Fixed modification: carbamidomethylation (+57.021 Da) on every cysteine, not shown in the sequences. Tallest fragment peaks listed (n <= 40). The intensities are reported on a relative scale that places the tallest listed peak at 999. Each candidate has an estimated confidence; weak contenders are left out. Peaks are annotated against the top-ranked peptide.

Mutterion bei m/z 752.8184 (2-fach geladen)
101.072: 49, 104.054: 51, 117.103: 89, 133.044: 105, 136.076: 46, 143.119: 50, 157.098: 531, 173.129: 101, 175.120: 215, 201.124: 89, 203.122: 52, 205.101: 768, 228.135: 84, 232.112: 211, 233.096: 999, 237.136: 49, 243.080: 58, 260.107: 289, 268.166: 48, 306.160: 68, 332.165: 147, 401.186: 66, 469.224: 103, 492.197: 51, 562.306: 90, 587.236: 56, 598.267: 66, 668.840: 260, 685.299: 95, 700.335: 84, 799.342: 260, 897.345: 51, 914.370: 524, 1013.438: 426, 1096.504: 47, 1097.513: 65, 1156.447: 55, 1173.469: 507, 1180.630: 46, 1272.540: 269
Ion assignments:
ion	m/z
y1	175.12
y2	306.16
y3	469.22
y4	598.27
y5	685.30
y6	799.34
y7	914.37
y8	1013.44
y9	1173.47
y9^2+	587.24
y10	1272.54
b2	233.10
b3	332.17
b4	492.20
y7-NH3	897.35
y9-NH3	1156.45
a2	205.10
VC-CO internal	232.11
VC internal	260.11
immonium M	104.05
immonium C(cam)	133.04
immonium Y	136.08
ID: TMVCVDNSEYMR
Probability correct: 99%
Other possibilities: none
Formula: C60H97N17O22S3 | Calculated monoisotopic mass: 1503.6156 Da | Error: +4.4 ppm | Intensity explained: 74% | Bonds covered: 10 of 11 | Observed mass: 1503.622 Da | Residues whose order the peaks leave open: T1-M2

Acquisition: Sampled organism(s): Homo sapiens. The sample: material: colorectal tissue, microdissected cells (FFPE); clinical group: adenoma. Fragmented using HCD.